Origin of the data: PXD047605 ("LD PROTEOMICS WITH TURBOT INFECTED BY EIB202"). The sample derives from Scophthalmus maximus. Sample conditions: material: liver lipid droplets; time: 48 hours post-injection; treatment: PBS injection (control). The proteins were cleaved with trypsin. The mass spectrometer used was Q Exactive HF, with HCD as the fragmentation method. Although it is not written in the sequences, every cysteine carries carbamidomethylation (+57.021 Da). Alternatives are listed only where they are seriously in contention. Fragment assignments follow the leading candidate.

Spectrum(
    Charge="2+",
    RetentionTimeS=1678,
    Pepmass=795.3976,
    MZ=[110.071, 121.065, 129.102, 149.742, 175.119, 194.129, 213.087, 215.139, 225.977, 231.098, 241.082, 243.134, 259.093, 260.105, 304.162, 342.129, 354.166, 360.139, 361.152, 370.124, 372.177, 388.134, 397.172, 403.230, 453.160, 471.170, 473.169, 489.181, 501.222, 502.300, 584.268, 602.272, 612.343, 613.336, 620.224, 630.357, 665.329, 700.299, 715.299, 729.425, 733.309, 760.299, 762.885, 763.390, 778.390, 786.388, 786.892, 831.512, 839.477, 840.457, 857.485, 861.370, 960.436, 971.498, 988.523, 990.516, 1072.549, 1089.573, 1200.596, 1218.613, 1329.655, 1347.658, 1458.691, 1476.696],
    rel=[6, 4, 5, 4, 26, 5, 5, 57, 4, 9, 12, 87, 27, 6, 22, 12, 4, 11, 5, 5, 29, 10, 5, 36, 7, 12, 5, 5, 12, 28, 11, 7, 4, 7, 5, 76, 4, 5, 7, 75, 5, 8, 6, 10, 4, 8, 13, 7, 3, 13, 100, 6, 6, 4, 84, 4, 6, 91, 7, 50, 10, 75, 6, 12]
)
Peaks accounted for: 175.12: y1 | 304.16: y2 | 403.23: y3 | 502.30: y4 | 630.36: y5 | 729.43: y6 | 857.49: y7 | 988.52: y8 | 1089.57: y9 | 1218.61: y10 | 1347.66: y11 | 1476.70: y12 | 243.13: b2 | 372.18: b3 | 501.22: b4 | 602.27: b5 | 733.31: b6 | 861.37: b7 | 960.44: b8 | 612.34: y5-18 | 613.34: y5-17 | 839.48: y7-18 | 840.46: y7-17 | 971.50: y8-17 | 1072.55: y9-17 | 1200.60: y10-18 | 1329.66: y11-18 | 665.33: y11-18^2 | 1458.69: y12-18 | 354.17: b3-18 | 715.30: b6-18 | 215.14: a2 | 786.39: parent-18^2 | 213.09: internal ET-18 | 231.10: internal ET | 241.08: internal EE-18 | 259.09: internal EE | 260.11: internal MQ | 342.13: internal EET-18 | 360.14: internal EET | 361.15: internal TMQ | 370.12: internal EEE-18 | 388.13: internal EEE | 489.18: internal EEET | 786.89: parent-18^2 13C
Best candidate: IEEETMQVQVVER (confident)
Molecular formula: C66H112N18O25S
Intensity explained: 90%
Backbone bonds with an ion: 12 of 12
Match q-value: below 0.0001